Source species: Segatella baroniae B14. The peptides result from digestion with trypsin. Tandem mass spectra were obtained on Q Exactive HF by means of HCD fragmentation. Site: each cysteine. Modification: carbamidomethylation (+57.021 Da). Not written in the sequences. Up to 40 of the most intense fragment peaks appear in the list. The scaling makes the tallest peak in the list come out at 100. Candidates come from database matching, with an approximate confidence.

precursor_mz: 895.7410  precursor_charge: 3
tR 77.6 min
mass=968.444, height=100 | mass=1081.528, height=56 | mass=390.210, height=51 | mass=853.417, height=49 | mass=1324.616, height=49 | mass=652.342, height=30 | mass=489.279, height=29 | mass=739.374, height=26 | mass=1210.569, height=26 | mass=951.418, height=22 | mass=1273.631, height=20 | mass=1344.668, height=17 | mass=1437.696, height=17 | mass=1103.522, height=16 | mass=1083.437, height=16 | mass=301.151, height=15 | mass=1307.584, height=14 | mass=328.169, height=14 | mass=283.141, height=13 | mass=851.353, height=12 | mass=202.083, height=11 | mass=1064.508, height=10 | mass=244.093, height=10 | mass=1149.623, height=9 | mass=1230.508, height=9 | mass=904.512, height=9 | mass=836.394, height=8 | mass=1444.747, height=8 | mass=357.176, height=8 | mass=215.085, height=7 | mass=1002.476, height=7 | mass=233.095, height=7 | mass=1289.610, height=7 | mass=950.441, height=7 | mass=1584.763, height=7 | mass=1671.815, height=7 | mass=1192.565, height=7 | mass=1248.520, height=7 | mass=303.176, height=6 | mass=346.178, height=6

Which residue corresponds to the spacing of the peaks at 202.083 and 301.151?
The peaks are 99.068 apart, matching valine (V) with residue mass 99.068.

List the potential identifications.
NSVGSGAYDYSFLNELDNSYVSQR (confidence 0.99)

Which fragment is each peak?
y2: 303.18
y3: 390.21
y4: 489.28
y5: 652.34
y6: 739.37
y7: 853.42
y8: 968.44
y9: 1081.53
y10: 1210.57
y11: 1324.62
y12: 1437.70
y13: 1584.76
b2: 202.08
b3: 301.15
b9: 851.35
b12: 1248.52
y8-H2O: 950.44
y8-NH3: 951.42
y9-NH3: 1064.51
y10-H2O: 1192.57
y11-NH3: 1307.58
b3-H2O: 283.14
b11-H2O: 1083.44
b12-H2O: 1230.51
int. NE: 244.09
int. LNE: 357.18
Probably mixed in: MTIVAGLTTAEYDLYK (2+), giving b2 233.10, b3 346.18, y8 1002.48, y9 1103.52, y11 1273.63, y12 1344.67